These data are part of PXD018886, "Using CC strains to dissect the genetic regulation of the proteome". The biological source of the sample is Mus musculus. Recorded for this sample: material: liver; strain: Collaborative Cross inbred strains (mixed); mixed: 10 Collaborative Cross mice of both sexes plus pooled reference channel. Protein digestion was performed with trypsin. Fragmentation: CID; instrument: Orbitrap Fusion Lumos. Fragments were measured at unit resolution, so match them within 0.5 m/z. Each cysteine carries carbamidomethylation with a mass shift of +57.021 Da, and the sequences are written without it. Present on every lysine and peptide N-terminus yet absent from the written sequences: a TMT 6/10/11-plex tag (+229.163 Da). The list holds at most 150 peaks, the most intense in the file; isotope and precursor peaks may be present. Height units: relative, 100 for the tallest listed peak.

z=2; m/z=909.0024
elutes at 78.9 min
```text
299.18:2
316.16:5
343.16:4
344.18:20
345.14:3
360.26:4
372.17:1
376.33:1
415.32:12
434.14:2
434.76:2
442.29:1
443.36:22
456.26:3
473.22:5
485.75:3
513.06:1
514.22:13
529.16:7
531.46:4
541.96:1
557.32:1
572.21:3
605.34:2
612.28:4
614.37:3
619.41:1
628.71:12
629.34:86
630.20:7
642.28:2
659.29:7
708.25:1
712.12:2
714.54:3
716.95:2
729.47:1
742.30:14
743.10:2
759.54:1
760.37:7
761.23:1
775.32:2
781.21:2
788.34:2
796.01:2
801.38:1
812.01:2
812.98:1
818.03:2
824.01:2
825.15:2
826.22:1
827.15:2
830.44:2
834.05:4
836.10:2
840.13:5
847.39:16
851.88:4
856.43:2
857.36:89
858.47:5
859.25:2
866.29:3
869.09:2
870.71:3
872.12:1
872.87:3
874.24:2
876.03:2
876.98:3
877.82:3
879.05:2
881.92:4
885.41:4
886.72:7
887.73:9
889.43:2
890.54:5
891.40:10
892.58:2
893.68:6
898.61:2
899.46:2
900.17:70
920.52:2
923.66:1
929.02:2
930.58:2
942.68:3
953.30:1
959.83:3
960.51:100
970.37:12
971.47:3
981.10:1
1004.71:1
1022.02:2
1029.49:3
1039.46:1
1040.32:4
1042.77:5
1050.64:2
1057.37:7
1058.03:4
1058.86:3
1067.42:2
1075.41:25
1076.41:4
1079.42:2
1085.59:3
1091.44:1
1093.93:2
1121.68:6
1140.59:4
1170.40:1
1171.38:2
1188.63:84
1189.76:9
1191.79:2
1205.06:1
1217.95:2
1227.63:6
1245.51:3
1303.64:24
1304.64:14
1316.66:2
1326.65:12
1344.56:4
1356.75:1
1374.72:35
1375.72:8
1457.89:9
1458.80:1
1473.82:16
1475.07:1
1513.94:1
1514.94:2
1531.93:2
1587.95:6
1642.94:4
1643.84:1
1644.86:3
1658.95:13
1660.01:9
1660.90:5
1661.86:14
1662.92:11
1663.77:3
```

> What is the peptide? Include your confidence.
NVADIDLSTSVLGQR
Conf.: 0.99

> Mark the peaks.
360.26 y3 | 473.22 y4 | 572.21 y5 | 659.29 y6 | 760.37 y7 | 847.39 y8 | 960.51 y9 | 1075.41 y10 | 1188.63 y11 | 1303.64 y12 | 1374.72 y13 | 1473.82 y14 | 344.18 b1 | 443.36 b2 | 514.22 b3 | 629.34 b4 | 742.30 b5 | 857.36 b6 | 970.37 b7 | 1457.89 b12 | 1514.94 b13 | 1642.94 b14 | 343.16 y3-NH3 | 456.26 y4-NH3 | 612.28 b4-NH3 | 1140.59 b9-H2O | 1227.63 b10-H2O | 1326.65 b11-H2O | 316.16 a1 | 1029.49 a8 | 415.32 a2 or y8-H2O(2+) | 900.17 parent-H2O(2+) | 630.20 b4+i | 743.10 b5+i | 761.23 y7+i | 858.47 b6+i | 971.47 b7+i | 1076.41 y10+i | 1189.76 y11+i | 1304.64 y12+i | 1375.72 y13+i | 1458.80 b12+i | 1643.84 b14+i

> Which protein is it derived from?
2-Hydroxyacid oxidase 1 (Hao1, Q9WU19), residues 56 to 70.